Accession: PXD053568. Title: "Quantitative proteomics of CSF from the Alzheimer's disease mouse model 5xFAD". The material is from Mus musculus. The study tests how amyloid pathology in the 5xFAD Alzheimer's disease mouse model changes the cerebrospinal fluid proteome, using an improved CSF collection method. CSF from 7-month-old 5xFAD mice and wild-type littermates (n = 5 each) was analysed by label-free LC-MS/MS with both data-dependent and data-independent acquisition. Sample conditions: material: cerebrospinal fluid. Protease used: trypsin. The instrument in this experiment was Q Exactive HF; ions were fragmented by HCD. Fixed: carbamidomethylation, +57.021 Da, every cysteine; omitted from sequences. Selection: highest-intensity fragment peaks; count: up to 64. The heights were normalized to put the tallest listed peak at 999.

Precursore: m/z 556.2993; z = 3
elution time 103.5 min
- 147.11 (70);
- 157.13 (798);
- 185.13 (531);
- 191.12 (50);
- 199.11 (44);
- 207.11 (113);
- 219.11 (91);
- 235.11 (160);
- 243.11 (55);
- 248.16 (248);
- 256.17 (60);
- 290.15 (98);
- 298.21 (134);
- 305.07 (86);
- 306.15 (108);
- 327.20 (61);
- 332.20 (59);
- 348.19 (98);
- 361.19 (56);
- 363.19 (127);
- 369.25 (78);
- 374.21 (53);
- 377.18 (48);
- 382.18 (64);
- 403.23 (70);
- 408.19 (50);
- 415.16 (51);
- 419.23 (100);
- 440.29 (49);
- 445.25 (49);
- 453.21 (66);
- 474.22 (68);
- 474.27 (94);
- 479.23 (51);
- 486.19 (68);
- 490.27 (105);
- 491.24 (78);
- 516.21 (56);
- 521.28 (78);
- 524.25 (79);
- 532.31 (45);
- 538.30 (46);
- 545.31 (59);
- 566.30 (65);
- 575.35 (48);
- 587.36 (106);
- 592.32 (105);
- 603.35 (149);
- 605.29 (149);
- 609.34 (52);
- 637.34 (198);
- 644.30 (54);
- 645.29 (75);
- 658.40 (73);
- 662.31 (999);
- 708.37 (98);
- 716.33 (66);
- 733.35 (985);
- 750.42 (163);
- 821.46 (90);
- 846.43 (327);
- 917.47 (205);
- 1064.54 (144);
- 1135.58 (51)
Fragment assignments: 147.11: y1, 248.16: y2, 363.19: y3, 491.24: y4, 605.29: y5, 662.31: y6, 733.35: y7, 846.43: y8, 917.47: y9, 1064.54: y10, 1135.58: y11, 185.13: b2, 298.21: b3, 369.25: b4, 532.31: b5, 603.35: b6, 750.42: b7, 821.46: b8, 474.22: y4-NH3, 644.30: y6-H2O, 645.29: y6-NH3, 716.33: y7-NH3, 157.13: a2, 575.35: a6, 191.12: internal AF-CO, 207.11: internal AY-CO, 219.11: internal AF, 235.11: internal AY, 243.11: internal NQ, 256.17: internal ALA, 290.15: internal AFA, 306.15: internal AYA, 332.20: internal FAL, 348.19: internal LAY, 382.18: internal YAF, 403.23: internal AFAL, 415.16: internal GNQD, 419.23: internal LAYA, 453.21: internal AYAF
Best candidate: ALLAYAFALAGNQDTK, probability 0.99
Modified residues: none
Formula: C76H119N19O23
Error: +2.1 ppm
Share of listed intensity explained: 79%
Bonds covered: 14 of 15
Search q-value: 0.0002
From protein: Alpha-2-macroglobulin-P (A2m, Q6GQT1)
Organism: Mus musculus
Measured neutral mass: 1665.876 Da